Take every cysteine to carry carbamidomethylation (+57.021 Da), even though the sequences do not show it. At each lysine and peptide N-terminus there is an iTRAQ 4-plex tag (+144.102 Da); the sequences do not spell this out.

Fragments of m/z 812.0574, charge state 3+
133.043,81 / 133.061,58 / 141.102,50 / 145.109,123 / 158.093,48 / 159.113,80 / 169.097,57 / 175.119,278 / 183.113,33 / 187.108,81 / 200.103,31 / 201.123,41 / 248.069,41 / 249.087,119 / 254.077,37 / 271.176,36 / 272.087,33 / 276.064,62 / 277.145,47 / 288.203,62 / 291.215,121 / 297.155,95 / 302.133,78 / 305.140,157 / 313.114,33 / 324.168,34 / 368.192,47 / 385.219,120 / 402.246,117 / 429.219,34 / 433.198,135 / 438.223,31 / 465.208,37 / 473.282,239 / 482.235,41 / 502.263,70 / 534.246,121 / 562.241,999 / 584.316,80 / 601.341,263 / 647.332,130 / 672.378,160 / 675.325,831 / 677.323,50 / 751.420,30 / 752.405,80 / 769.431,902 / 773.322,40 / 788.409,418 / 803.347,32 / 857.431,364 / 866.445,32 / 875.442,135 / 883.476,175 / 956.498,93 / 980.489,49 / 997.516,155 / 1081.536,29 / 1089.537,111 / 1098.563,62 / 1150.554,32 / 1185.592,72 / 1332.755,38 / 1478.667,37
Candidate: CQEILSVDCSTNNPAQANLR
Posterior probability: 99%
Modified residues: only the fixed ones | Precursor mass error: +0.2 ppm | Matched intensity: 90% | Backbone bonds with an ion: 18 of 19 | Protein: Clusterin (Clu, Q06890) | Protein positions: 304-323 | Organism: Mus musculus | Measured neutral mass: 2433.150 Da | Stretches of unproven order: V7-D8
Annotation:
133.043	immonium C(cam)
141.102	internal PA-CO
145.109	cleaved tag
158.093	y1-NH3
159.113	internal SV-CO
169.097	internal PA
175.119	y1
183.113	internal LS-H2O
187.108	internal SV
200.103	internal AQ
201.123	internal LS
248.069	internal CS
271.176	y2-NH3
276.064	internal DC
277.145	a1
288.203	y2
297.155	internal PAQ
302.133	internal SVD
305.140	b1
368.192	internal PAQA
385.219	y7²⁺
402.246	y3
433.198	b2
473.282	y4
482.235	internal PAQAN
534.246	a3
562.241	b3
584.316	y5-NH3
601.341	y5
647.332	a4
672.378	y6
675.325	b4
752.405	y7-NH3
769.431	y7
788.409	b5
857.431	b6-H2O
866.445	y8-NH3
875.442	b6
883.476	y8
956.498	b7-H2O
980.489	y9-NH3
997.516	y9
1081.536	y10-NH3
1089.537	b8
1098.563	y10
1185.592	y11

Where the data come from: The material is from Mus musculus. Sample details: material: sperm; itraq mix: Cmtm4 knockout and wild type. The protease here was trypsin. The instrument used was Q Exactive.